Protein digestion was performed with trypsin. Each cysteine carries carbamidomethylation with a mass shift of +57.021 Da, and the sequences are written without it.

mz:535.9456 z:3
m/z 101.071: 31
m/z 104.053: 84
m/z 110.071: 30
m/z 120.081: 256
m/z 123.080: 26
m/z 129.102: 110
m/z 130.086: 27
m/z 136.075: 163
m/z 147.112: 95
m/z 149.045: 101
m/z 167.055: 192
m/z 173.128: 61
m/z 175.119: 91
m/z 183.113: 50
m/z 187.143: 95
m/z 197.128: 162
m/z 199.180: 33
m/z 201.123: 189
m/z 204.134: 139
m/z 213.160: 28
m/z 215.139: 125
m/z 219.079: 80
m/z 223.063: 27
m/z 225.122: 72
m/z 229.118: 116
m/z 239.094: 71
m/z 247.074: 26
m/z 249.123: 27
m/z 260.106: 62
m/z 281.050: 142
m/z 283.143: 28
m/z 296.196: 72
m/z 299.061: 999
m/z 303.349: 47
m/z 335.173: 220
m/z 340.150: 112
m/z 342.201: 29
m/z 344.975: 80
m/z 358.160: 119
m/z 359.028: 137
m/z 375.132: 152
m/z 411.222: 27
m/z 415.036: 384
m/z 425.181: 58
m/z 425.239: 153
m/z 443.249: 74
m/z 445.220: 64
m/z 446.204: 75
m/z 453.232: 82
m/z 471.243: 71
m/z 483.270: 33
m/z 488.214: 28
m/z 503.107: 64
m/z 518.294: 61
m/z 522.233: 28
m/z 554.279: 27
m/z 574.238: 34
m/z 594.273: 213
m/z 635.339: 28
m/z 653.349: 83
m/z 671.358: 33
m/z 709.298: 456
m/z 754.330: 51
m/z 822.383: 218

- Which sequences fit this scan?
  ELDIVTLLDMQMGK (prob. 0.99)

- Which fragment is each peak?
  101.071 = imm. Q; 104.053 = imm. M; 129.102 = y1-H2O; 130.086 = y1-NH3; 147.112 = y1; 204.134 = y2; 215.139 = a2; 225.122 = b2-H2O; 335.173 = y3; 340.150 = b3-H2O; 342.201 = int. LDI; 358.160 = b3; 375.132 = int. DMQ; 443.249 = a4; 445.220 = y4-H2O; 446.204 = y4-NH3; 453.232 = b4-H2O; 471.243 = b4; 488.214 = int. LDMQ; 594.273 = y5; 653.349 = b6-H2O; 671.358 = b6; 709.298 = y6; 822.383 = y7

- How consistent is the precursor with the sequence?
  The calculated m/z comes out at 535.9457, for an error of -0.2 ppm.